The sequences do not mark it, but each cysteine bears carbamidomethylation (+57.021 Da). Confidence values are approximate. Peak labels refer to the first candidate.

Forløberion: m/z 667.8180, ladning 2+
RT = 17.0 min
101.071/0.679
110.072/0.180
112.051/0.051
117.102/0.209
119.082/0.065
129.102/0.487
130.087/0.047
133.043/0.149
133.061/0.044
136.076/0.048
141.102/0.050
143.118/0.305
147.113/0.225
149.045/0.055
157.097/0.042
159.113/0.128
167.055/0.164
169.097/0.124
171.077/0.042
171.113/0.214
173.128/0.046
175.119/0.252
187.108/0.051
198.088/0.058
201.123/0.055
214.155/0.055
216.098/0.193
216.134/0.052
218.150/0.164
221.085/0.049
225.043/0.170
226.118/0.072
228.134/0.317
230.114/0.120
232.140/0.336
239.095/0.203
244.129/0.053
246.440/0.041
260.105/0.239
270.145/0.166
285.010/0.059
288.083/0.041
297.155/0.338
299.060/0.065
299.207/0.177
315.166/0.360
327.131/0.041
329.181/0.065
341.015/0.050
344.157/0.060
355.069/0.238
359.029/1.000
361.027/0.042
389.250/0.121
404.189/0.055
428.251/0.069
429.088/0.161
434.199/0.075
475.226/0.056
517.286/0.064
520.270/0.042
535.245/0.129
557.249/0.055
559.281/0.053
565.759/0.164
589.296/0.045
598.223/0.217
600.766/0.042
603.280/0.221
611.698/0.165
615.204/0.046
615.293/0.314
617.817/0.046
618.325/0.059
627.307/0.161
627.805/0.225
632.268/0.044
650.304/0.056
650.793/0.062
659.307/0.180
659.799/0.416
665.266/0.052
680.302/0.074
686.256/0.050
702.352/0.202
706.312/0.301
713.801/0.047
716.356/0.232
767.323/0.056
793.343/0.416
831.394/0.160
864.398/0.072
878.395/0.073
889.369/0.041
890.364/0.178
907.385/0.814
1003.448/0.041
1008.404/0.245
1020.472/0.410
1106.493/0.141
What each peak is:
- 175.119: y1
- 232.140: y2
- 434.199: y4
- 535.245: y5
- 706.312: y7
- 793.343: y8
- 907.385: y9
- 1020.472: y10
- 187.108: b2
- 315.166: b3
- 428.251: b4
- 632.268: y6-17
- 889.369: y9-18
- 890.364: y9-17
- 1003.448: y10-17
- 565.759: y11-18^2+
- 169.097: b2-18
- 297.155: b3-18
- 159.113: a2
- 659.307: precursor-17^2+
- 329.181: SQL internal
- 101.071: immonium Q
Top hit: VSQLNSGNTSDGR (99%)
Modifications: none | Theoretical neutral mass: 1333.6222 Da | Precursor mass error: -0.6 ppm | Explained intensity: 34% | Species: Giardia intestinalis | Observed mass: 1333.621 Da

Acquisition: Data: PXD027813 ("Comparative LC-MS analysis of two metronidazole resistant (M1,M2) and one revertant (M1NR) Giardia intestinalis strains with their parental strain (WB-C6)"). Sample from Giardia lamblia ATCC 50803. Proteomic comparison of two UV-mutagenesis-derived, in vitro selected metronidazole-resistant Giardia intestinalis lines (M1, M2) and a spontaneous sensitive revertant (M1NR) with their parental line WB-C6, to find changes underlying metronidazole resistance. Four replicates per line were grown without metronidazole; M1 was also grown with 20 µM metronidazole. Trophozoites grown to 80% confluence in TYI-S-33, PBS-washed pellets lysed in octyl glucopyranoside/6 M urea, reduced, alkylated, on-filter trypsin digest; label-free 150 min C18 reversed-phase gradient on Q Exactive Plus Orbitrap. Experimental condition: material: trophozoite cells; medium: TYI-S-33; strain: WB-C6; genotype: parental, metronidazole sensitive. Enzyme used for proteolysis: trypsin. The spectra come from Q Exactive Plus, and fragmentation was by HCD.